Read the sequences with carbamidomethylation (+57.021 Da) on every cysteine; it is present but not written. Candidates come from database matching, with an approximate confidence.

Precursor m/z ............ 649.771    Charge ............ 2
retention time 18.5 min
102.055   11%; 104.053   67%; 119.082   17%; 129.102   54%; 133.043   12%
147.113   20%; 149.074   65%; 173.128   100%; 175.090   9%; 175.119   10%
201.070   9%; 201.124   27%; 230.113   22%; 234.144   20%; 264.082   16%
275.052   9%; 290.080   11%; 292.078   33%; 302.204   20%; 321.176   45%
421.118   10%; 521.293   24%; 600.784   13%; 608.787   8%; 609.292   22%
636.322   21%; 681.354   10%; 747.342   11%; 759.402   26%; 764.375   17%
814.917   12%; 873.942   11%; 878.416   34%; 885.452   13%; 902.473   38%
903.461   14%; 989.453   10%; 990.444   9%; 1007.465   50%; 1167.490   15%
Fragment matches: 173.128: int. SI-CO; 104.053: immonium M; 129.102: y1-H2O; 1007.465: y9; 321.176: y3; 878.416: y8; 292.078: b2; 201.124: int. SI; 521.293: y5; 636.322: y6; 147.113: y1; 234.144: y2; 764.375: y7; 264.082: a2; 1167.490: y10; 133.043: immonium C(cam); 747.342: y7-NH3; 290.080: int. CE; 102.055: immonium E; 421.118: b3; 989.453: y9-H2O; 990.444: y9-NH3
Top candidate: MCENQDSISSK
Est. probability: 0.99
Mods: only the fixed ones; Bond coverage: 9 of 10; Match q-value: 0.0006; Precursor neutral mass: 1297.527 Da; Specificity: one end was not made by the enzyme; Order not fixed by the main ion series: S7-I8

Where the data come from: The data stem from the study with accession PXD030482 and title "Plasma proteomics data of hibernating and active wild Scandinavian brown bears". The sample was prepared from Ursus arctos arctos. EDTA plasma denatured with deoxycholate, reduced, alkylated, 50K MWCO filtration, permeate trypsin digested, StageTip desalted; nanoLC (C18, 60 min gradient) Q Exactive HF, data-dependent top-20 HCD, positive mode. Sample details: material: blood plasma (EDTA); extract: 50K MWCO filter permeate. Digestion protease: trypsin. MS instrument: Q Exactive HF | fragmentation: HCD.